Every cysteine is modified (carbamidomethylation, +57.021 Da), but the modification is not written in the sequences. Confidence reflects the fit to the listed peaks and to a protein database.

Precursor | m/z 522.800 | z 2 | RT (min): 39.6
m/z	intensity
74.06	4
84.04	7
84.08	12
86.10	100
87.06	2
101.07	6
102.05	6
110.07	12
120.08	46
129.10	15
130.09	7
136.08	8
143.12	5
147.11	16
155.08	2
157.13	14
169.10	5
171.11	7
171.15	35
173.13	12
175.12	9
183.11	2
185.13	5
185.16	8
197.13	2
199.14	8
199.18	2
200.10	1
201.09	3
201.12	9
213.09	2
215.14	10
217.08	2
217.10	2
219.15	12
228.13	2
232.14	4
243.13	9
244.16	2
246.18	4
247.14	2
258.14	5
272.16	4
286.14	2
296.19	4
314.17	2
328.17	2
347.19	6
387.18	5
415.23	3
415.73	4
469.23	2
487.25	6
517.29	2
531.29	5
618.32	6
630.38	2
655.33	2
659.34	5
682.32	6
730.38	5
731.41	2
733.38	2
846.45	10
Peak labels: y(1) +K = 147.11; y(3) +AE = 347.19; y(5) +GL = 517.29; y(6) +L = 630.38; y(8) +DT = 846.45; b(2) +VV = 199.14; b(3) +D = 314.17; b(4) +T = 415.23; y(1)-H2O = 129.10; y(1)-NH3 = 130.09; y(2)-H2O = 258.14; a(2) = 171.15; int. TLG = 272.16; int. DTLG = 387.18; imm T = 74.06; imm E-H2O = 84.04; imm K-NH3 = 84.08; imm L/I = 86.10; imm E = 102.05
Candidate peptides:
* VVDTLGLAEK (prob. 99%)
Molecular formula: C46H81N11O16 | Monoisotopic mass: 1043.5863 Da | Matched intensity: 49% | Backbone bonds with an ion: 6 of 9 | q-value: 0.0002 | Protein: Uncharacterized protein (PANT1444_LOCUS10620, A0A7S0HPG0) | Residues: 71-80

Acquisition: The sample was taken from Phaeocystis antarctica. The proteins underwent trypsin digestion. MS/MS acquired on Q Exactive.